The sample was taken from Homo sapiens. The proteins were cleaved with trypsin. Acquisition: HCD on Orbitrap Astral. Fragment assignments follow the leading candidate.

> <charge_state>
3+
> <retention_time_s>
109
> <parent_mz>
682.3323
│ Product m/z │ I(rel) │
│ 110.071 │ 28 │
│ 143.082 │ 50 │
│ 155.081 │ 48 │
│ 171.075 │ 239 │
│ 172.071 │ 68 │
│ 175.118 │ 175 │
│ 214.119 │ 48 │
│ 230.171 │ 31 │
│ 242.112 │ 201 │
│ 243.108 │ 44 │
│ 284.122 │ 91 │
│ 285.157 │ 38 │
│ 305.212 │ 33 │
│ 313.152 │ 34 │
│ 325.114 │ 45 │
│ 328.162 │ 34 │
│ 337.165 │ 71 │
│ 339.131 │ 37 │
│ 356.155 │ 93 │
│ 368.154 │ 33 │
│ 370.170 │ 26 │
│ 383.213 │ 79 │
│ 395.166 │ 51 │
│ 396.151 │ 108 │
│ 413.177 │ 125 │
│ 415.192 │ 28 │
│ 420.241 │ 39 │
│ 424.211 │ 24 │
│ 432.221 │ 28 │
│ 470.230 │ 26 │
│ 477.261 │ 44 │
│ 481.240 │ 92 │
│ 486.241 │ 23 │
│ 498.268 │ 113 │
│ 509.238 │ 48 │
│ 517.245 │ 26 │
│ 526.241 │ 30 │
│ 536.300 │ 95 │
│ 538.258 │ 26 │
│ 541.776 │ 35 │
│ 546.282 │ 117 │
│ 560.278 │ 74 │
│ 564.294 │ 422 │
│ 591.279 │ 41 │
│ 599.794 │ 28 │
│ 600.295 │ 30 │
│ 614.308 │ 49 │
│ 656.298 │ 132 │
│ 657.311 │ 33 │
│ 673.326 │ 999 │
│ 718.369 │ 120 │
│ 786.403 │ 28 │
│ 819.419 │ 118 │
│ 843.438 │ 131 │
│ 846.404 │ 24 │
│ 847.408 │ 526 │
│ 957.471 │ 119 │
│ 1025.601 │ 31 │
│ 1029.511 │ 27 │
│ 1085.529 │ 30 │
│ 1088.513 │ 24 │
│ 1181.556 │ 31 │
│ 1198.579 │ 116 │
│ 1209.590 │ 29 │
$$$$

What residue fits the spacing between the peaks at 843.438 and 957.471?
The gap equals 114.033 and corresponds to asparagine (N), which has a residue mass of 114.043.

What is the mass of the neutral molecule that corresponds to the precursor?
In daltons, 2043.975, from (m/z − 1.00728) × 3.

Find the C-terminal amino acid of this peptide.
Arginine (R).

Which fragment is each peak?
175.118 y1 +R | 432.221 y4 +AGE | 560.278 y6 +GA | 673.326 y7 +P(ox) | 337.165 y7^2+ | 786.403 y8 +L | 843.438 y9 +G | 957.471 y10 +N | 1085.529 y12 +GA | 1198.579 y13 +P(ox) | 599.794 y13^2+ | 420.241 b1 +(tmtpro)-D | 477.261 b2 +G | 564.294 b3 +S | 718.369 b5 +PG | 847.408 b6 +E | 1088.513 b9 +P(ox)GA | 415.192 y4-NH3 | 656.298 y7-NH3 | 328.162 y7-H2O^2+ | 470.230 y10-H2O^2+ | 1181.556 y13-NH3 | 591.279 y13-NH3^2+ | 546.282 b3-H2O | 536.300 a3 | 819.419 a6 | 143.082 int(AA) | 155.081 int(PG) | 171.075 int(P(ox)G) | 172.071 int(NG) | 242.112 int(GSP) | 243.108 int(GAN) | 284.122 int(PGE) | 285.157 int(NGL) | 313.152 int(P(ox)GAA) | 356.155 int(P(ox)GAN) | 370.170 int(P(ox)GAAG) | 413.177 int(P(ox)GANG) | 305.212 intact tag | 600.295 y13^2+ isotope

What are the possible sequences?
(tmtpro)-DGSPGEP(ox)GANGLP(ox)GAAGER (90%)

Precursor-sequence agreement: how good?
Calculated m/z 682.3333 implies an error of -1.5 ppm.

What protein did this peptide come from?
Collagen alpha-1(III) chain (COL3A1, P02461), residues 467 to 485.

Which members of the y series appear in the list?
y1, y4, y6, y7, y8, y9, y10, y12 and y13.

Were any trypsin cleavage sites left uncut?
It has none.